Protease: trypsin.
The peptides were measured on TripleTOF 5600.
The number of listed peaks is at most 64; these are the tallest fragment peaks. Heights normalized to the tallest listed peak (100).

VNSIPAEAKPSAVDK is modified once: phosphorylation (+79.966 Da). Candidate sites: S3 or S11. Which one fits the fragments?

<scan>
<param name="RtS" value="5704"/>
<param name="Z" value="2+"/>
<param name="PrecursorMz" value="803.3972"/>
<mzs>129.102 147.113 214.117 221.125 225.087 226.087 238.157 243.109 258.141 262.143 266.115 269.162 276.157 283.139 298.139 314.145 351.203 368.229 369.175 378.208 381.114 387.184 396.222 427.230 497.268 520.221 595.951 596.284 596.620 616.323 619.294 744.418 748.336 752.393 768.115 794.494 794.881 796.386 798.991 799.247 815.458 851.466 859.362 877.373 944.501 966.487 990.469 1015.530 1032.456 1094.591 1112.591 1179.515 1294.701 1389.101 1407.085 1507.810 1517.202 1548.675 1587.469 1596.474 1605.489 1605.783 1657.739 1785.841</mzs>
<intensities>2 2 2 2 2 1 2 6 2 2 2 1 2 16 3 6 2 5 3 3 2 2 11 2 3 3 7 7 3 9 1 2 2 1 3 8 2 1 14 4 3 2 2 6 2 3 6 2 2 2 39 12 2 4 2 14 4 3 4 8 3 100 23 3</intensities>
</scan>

Fits S3, not S11: y6 at 616.323, b9 at 990.469 and y11 at 1112.591. Answer: S3 (VNS(+79.97)IPAEAKPSAVDK).

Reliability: 99%
Peak identities:
129.102  y1-18
147.113  y1
214.117  b2
258.141  int SAV
262.143  y2
283.139  b3-98
298.139  int PAE
369.175  int PAEA
381.114  b3
396.222  b4-98
497.268  int PAEAK
616.323  y6
744.418  y7
794.881  precursor-17^2+
815.458  y8
944.501  y9
990.469  b9
1015.530  y10
1094.591  y11-18
1112.591  y11
1294.701  y13-98
1605.783  precursor